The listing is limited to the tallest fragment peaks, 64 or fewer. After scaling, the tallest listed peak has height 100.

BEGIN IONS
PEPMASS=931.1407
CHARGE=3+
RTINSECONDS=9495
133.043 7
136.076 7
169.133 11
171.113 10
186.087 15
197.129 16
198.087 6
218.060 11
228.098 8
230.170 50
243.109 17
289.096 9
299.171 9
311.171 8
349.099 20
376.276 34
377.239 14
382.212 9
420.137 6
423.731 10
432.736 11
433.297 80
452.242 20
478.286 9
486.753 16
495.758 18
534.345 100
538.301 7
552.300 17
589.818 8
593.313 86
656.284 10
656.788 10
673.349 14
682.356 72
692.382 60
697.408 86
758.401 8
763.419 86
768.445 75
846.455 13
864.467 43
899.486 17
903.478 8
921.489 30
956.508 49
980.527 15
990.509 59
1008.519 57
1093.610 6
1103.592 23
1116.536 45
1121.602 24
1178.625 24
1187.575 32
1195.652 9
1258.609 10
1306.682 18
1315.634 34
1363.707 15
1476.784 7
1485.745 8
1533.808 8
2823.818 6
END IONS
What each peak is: 534.345 (y3), 763.419 (b5), 697.408 (y4), 593.313 (b3), 433.297 (y2), 768.445 (y5), 692.382 (b4), 990.509 (b8-H2O), 1008.519 (b8), 230.170 (cleaved tag), 956.508 (y7), 1116.536 (y8), 864.467 (b6), 376.276 (y1), 1315.634 (y11), 1187.575 (y9), 921.489 (b7), 1121.602 (b9), 1178.625 (b10), 1103.592 (b9-H2O), 349.099 (int(C(cam)GM)), 1306.682 (b11), 899.486 (y6), 243.109 (int(GQG)), 980.527 (a8), 186.087 (int(GQ)), 1363.707 (b12), 377.239 (b1), 846.455 (b6-H2O), 218.060 (int(C(cam)G)), 171.113 (int(VA)), 1258.609 (y10), 289.096 (int(AC(cam)G)), 299.171 (int(LGQ)), 478.286 (b2), 903.478 (b7-H2O), 1533.808 (b14), 1485.745 (y13), 133.043 (immonium C(cam)), 136.076 (immonium Y), 1476.784 (b13), 1093.610 (a9), 420.137 (int(AC(cam)GM))
Top candidate: (tmt)-FTDVATGSLGQGLGAAC(cam)GMAYTGK(tmt) (very high, 99%)
Mods: a TMT 6/10/11-plex tag on the N-terminus, carbamidomethylation on C17 and a TMT 6/10/11-plex tag on K24
Monoisotopic mass: 2790.4086 Da
Precursor error: -3.0 ppm
Explained intensity: 82%
Bond coverage: 23 of 23
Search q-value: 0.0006
Organism: Homo sapiens
Measured neutral mass: 2790.400 Da

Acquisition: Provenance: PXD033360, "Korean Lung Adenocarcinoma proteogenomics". Biological source: Homo sapiens. The sample: material: lung tissue; clinical group: never-smoker lung adenocarcinoma without EGFR or ALK alteration; extract: tryptic peptides, high-pH reversed-phase fraction, global proteome; fraction: 10. enzyme=trypsin. For these measurements the instrument was Q Exactive and fragmentation was done by HCD.